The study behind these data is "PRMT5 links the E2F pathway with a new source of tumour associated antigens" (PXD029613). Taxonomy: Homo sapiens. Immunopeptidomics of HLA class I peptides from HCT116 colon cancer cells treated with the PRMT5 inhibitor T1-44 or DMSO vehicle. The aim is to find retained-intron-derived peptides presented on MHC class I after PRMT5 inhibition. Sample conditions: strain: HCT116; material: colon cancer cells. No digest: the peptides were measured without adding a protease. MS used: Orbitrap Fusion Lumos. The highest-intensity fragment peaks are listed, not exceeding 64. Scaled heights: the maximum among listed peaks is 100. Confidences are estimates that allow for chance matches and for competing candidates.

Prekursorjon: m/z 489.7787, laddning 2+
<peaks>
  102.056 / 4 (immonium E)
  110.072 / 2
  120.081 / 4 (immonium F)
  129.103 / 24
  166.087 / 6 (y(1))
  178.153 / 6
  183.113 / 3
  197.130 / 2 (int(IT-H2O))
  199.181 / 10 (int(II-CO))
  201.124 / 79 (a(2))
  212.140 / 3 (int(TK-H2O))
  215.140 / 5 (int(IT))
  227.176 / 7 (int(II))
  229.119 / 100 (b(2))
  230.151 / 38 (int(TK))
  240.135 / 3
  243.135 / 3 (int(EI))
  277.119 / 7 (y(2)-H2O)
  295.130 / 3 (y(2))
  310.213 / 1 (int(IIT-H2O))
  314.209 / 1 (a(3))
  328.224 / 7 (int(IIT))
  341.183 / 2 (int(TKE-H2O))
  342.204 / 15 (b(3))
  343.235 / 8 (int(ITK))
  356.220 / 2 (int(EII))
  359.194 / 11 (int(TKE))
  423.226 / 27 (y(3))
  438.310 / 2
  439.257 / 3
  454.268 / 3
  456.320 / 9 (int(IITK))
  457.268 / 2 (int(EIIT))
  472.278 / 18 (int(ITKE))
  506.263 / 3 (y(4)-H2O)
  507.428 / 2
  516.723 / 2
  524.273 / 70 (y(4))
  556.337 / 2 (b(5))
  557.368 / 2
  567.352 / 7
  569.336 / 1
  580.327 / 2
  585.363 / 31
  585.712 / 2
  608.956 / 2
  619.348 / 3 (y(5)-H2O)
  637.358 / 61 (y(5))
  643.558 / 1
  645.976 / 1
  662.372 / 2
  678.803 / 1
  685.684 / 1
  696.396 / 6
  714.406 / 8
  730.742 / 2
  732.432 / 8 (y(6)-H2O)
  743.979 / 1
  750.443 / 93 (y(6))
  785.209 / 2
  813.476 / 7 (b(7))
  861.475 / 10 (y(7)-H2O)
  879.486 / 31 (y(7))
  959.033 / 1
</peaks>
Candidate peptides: {"VEIITKEF": "firm, 99%"}
Modified residues: none
Monoisotopic mass: 977.5433 Da
Matched intensity: 84%
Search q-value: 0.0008
Measured neutral mass: 977.543 Da
Residues the ladder does not order: none